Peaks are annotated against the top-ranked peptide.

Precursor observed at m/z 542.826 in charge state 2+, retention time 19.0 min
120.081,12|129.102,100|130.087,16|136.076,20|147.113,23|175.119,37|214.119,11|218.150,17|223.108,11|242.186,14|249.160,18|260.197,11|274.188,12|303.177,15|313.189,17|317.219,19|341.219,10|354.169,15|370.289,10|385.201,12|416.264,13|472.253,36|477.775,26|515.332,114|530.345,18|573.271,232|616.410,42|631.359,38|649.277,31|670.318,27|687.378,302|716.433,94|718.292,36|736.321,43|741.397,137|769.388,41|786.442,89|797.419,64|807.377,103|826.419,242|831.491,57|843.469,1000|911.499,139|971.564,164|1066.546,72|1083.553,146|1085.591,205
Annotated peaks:
  175.12 y1
  303.18 y3
  416.26 y4
  515.33 y5
  687.38 y7
  786.44 y8
  843.47 y9
  971.56 y10
  242.19 b2
  477.78 y10-NH3²⁺
  214.12 int. GVG
  341.22 int. VLAG
Sequences that fit:
* IKGVGDVLAGR: 0.99
Mods: none; Monoisotopic mass: 1083.6400 Da; Matched intensity: 46%; Bonds covered: 8 of 10; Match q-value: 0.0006; Precursor neutral mass: 1083.637 Da

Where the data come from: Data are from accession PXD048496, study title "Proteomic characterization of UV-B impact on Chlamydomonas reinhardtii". The sample comes from Chlamydomonas reinhardtii. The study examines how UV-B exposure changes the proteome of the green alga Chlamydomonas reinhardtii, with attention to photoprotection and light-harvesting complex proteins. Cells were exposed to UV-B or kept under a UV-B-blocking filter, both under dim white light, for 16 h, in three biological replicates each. Conditions of this sample: material: cells, membrane-enriched pellet; treatment: control (UV-B blocked); time: 16 h; medium: High Salt Medium. Protease for the digest: trypsin. Note that the instrument was Q Exactive HF.